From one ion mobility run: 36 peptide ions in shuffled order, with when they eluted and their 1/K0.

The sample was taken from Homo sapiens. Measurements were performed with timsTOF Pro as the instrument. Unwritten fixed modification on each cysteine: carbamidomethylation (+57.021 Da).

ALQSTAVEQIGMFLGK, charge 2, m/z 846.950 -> 1/K0 1.109, RT 83.3 min
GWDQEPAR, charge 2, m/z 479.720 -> 1/K0 0.790, RT 24.9 min
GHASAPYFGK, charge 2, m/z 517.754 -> 1/K0 0.841, RT 22.5 min
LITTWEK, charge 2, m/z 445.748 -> 1/K0 0.784, RT 38.5 min
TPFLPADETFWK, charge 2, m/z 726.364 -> 1/K0 1.011, RT 78.3 min
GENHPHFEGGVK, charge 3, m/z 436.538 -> 1/K0 0.780, RT 15.6 min
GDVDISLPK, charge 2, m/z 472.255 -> 1/K0 0.821, RT 41.7 min
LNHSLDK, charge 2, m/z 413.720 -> 1/K0 0.766, RT 1.1 min
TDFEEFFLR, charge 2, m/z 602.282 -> 1/K0 0.907, RT 81.0 min
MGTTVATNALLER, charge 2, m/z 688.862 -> 1/K0 0.990, RT 51.3 min
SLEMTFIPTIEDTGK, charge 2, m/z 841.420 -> 1/K0 1.067, RT 80.4 min
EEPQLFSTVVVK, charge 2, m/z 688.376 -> 1/K0 0.984, RT 65.0 min
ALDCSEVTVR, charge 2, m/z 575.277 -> 1/K0 0.894, RT 34.3 min
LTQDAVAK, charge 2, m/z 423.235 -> 1/K0 0.787, RT 16.0 min
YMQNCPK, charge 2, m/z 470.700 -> 1/K0 0.836, RT 11.1 min
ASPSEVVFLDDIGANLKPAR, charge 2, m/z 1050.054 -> 1/K0 1.294, RT 78.5 min
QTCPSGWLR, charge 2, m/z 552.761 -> 1/K0 0.882, RT 39.2 min
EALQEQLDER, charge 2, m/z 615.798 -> 1/K0 0.919, RT 35.0 min
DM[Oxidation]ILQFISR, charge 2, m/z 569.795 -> 1/K0 0.886, RT 68.4 min
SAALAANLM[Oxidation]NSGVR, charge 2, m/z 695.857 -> 1/K0 0.997, RT 40.7 min
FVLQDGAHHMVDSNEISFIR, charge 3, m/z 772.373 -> 1/K0 0.990, RT 65.6 min
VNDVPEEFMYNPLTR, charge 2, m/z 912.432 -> 1/K0 1.105, RT 77.4 min
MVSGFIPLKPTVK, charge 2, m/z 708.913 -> 1/K0 1.045, RT 56.6 min
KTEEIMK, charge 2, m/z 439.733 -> 1/K0 0.795, RT 2.2 min
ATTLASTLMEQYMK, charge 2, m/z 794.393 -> 1/K0 1.052, RT 76.2 min
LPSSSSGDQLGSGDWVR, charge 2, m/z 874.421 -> 1/K0 1.072, RT 52.1 min
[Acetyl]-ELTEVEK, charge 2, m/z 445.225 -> 1/K0 0.796, RT 36.1 min
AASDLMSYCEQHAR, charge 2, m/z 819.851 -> 1/K0 1.099, RT 35.5 min
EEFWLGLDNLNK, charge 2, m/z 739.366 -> 1/K0 1.005, RT 81.5 min
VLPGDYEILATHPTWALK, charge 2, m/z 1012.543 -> 1/K0 1.259, RT 78.0 min
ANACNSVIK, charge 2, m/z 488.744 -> 1/K0 0.822, RT 17.2 min
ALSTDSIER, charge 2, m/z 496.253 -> 1/K0 0.835, RT 29.5 min
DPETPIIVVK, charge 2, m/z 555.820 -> 1/K0 0.861, RT 54.5 min
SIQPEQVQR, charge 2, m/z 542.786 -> 1/K0 0.865, RT 23.6 min
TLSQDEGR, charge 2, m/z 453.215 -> 1/K0 0.806, RT 4.6 min
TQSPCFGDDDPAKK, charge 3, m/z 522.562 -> 1/K0 0.817, RT 26.3 min